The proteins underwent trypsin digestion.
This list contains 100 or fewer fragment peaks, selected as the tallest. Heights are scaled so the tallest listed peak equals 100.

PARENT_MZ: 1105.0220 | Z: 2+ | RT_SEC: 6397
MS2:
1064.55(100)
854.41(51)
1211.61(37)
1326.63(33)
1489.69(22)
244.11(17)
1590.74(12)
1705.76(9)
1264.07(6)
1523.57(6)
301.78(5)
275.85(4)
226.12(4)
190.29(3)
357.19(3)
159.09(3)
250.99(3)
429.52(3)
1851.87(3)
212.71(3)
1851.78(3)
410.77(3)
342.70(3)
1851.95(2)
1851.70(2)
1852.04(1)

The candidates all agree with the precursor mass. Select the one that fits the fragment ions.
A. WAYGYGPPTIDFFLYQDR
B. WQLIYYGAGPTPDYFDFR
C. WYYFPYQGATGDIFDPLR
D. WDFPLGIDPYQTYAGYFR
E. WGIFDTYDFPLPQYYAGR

Answer: E (WGIFDTYDFPLPQYYAGR).

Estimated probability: 99%
Peaks accounted for: 159.09 -> imm. W, 226.12 -> int(PQ), 244.11 -> b2, 357.19 -> b3, 854.41 -> y7, 1064.55 -> y9, 1211.61 -> y10, 1326.63 -> y11, 1489.69 -> y12, 1590.74 -> y13, 1705.76 -> y14